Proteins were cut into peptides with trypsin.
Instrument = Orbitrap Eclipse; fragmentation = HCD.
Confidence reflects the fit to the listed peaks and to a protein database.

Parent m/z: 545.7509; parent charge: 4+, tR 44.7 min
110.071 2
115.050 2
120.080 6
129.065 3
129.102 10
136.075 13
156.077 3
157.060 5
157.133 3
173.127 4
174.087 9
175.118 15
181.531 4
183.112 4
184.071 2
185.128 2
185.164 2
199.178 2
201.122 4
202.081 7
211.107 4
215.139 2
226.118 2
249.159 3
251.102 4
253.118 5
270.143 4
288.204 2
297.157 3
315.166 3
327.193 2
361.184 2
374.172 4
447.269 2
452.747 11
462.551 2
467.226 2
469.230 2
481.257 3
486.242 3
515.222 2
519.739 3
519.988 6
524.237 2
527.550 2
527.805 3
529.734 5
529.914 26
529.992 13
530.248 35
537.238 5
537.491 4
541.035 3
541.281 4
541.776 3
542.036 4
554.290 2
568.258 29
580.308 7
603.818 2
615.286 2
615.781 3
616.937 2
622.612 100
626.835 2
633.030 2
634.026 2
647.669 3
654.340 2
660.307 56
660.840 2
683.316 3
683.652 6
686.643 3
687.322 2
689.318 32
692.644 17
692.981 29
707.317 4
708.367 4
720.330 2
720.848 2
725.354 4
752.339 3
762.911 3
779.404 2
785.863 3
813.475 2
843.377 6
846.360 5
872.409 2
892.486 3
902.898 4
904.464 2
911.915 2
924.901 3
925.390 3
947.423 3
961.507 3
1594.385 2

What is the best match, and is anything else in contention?
NSLYDMARYEREQYADR (confidence 99%)

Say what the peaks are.
136.08 = immonium Y, 173.13 = internal-SL-CO, 174.09 = a2, 175.12 = y1, 183.11 = internal-SL-H2O, 184.07 = b2-H2O, 201.12 = internal-SL, 202.08 = b2, 297.16 = b3-H2O, 315.17 = b3, 361.18 = y3, 462.55 = y10^3, 467.23 = b11^3, 469.23 = y7^2, 486.24 = y11^3, 524.24 = y4, 529.91 = y12^3, 530.25 = y12^3 iso1, 568.26 = y13^3, 615.29 = y9^2, 622.61 = y14^3, 660.31 = y15^3, 689.32 = y16^3, 720.33 = y11-NH3^2, 785.86 = y12-NH3^2, 843.38 = y13-NH3^2, 924.90 = y14-NH3^2

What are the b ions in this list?
b2, b3 and b11.